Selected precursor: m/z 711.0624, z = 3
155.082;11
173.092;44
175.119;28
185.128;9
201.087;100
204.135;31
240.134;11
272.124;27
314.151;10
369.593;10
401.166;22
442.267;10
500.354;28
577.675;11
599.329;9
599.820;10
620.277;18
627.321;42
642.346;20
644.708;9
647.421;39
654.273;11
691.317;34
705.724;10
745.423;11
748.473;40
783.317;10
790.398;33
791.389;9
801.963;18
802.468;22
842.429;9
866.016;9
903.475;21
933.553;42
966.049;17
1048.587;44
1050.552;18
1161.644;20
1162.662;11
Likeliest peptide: AEAEKIAEKLDGQTFVIIR
Match probability: 0.99
Could also be: -
Modified residues: none; Molecular formula: C95H159N25O30; Theoretical neutral mass: 2130.1685 Da; Backbone bonds with an ion: 12 of 18; Observed mass: 2130.165 Da
Ions assigned: b_2 at 201.087; y_9 at 1048.587; a_2 at 173.092; y_8 at 933.553; y_6 at 748.473; y_5 at 647.421; y_1 at 175.119; y_4 at 500.354; b_3 at 272.124; b_4 at 401.166; y_14(2+) M+1 at 802.468; b_6 at 642.346; y_14(2+) at 801.963; y_17(2+) at 966.049; y_13(2+) at 745.423; AEKI internal at 442.267; b_11(2+) at 599.820; b_8 at 842.429; IA internal at 185.128; y_15(2+) at 866.016

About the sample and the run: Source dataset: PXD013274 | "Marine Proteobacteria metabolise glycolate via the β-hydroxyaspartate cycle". This sample is of Paracoccus denitrificans PD1222 origin. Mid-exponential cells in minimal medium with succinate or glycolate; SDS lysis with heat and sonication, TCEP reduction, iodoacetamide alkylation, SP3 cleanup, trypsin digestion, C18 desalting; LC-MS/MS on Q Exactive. Conditions of this sample: strain: PD1222; material: cells; time: mid-exponential phase; extract: SDS lysate, tryptic peptides (SP3). Digestion of the proteins employed trypsin. Run on Q Exactive.